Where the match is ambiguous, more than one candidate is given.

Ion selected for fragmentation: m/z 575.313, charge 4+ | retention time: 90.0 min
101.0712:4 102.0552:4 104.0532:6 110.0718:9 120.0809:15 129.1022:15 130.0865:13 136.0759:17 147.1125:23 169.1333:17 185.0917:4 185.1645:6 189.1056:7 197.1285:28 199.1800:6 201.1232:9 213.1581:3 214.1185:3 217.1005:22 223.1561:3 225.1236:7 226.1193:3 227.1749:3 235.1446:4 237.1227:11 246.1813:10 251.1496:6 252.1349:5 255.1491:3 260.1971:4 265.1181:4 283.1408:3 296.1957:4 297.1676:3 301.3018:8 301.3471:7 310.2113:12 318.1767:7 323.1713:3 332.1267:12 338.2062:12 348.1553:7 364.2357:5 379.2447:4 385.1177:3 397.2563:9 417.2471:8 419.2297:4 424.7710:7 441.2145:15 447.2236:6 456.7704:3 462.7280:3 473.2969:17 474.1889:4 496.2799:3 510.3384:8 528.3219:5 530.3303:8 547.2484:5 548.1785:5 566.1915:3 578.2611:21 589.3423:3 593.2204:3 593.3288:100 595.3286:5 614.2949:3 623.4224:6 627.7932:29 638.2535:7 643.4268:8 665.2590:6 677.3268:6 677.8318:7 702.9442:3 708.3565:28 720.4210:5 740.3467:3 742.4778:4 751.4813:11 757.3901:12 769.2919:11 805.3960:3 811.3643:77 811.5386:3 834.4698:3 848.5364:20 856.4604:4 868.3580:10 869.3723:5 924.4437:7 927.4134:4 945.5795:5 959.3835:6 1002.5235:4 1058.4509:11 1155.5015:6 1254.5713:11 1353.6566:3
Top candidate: VPVMDTYRYEVPPGALLHLK - near certain, 99%
Formula: C107H168N26O28S | Theoretical neutral mass: 2297.2242 Da | Backbone bonds with an ion: 11 of 19 | Protein: Receptor-type tyrosine-protein phosphatase N2 (Ptprn2, P80560) | Residues the ladder does not order: V1-P2, M4-E10, G14-A15
Annotated peaks: 147.1125 -> y1, 260.1971 -> y2, 397.2563 -> y3, 510.3384 -> y4, 623.4224 -> y5, 751.4813 -> y7, 848.5364 -> y8, 424.7710 -> y8 2+, 945.5795 -> y9, 473.2969 -> y9 2+, 197.1285 -> b2, 296.1957 -> b3, 1254.5713 -> b10, 627.7932 -> b10 2+, 1353.6566 -> b11, 677.3268 -> b11 2+, 129.1022 -> y1-H2O, 130.0865 -> y1-NH3, 379.2447 -> y3-H2O, 169.1333 -> a2, 226.1193 -> PGA internal, 252.1349 -> PPG internal, 323.1713 -> PPGA internal, 364.2357 -> LLH internal, 589.3423 -> PGALLH internal, 102.0552 -> imm. E, 104.0532 -> imm. M, 110.0718 -> imm. H, 136.0759 -> imm. Y, 677.8318 -> b11 2+ isotope

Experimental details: The material is from Mus musculus. Sample details: strain: C57BL/10J; extract: SDS lysate, MED FASP LysC and trypsin digest. Enzyme used for proteolysis: trypsin. The peptide ions were fragmented by HCD; the mass spectrometer was Q Exactive HF.